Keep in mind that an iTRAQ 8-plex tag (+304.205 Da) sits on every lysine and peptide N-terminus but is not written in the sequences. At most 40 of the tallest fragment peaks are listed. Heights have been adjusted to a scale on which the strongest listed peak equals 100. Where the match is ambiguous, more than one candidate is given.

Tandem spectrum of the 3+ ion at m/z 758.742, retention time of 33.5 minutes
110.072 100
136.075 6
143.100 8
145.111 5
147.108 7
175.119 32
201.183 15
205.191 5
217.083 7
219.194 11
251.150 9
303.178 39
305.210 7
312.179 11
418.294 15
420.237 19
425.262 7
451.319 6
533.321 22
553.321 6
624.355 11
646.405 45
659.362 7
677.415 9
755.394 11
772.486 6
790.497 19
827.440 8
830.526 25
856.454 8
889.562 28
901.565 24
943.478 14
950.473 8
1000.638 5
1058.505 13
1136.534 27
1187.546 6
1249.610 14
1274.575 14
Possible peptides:
1) DILLAAVSEDSTMAQIHR, 0.99
Mods: only the fixed ones
Elemental formula: C90[13C]7H164N27[15N]O32S
Share of listed intensity explained: 62%
Bonds covered: 16 of 17
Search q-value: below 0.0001
Observed mass: 2273.204 Da
Residues the ladder does not order: L4-A5
Marked peaks: 110.072 imm(H); 175.119 y1; 217.083 internal-SE; 251.150 internal-IH; 305.210 intact tag; 312.179 y2; 420.237 b1; 425.262 y3; 533.321 b2; 553.321 y4; 624.355 y5; 646.405 b3; 755.394 y6; 830.526 b5; 856.454 y7; 901.565 b6; 943.478 y8; 1000.638 b7; 1058.505 y9; 1187.546 y10; 1274.575 y11
Likely co-fragmented peptide: LASTLVHLGEYQAAVDGAR, 3+, precursor 759.08. Ions: 303.178 y3; 677.415 b4; 790.497 b5; 889.562 b6; 950.473 y9; 1136.534 y11; 1249.610 y12

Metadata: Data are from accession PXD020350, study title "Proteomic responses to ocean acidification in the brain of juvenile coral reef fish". Source species: Acanthochromis polyacanthus. Experimental condition: material: whole brain; time: juvenile, 5 weeks old; extract: protein, tryptic peptides, SCX fractionated; mixed channels: control and elevated CO2 (short-term, long-term, inter-generational) for sensitive and tolerant parental phenotypes. Proteins were cut into peptides with trypsin. Tandem mass spectra were obtained on Q Exactive HF.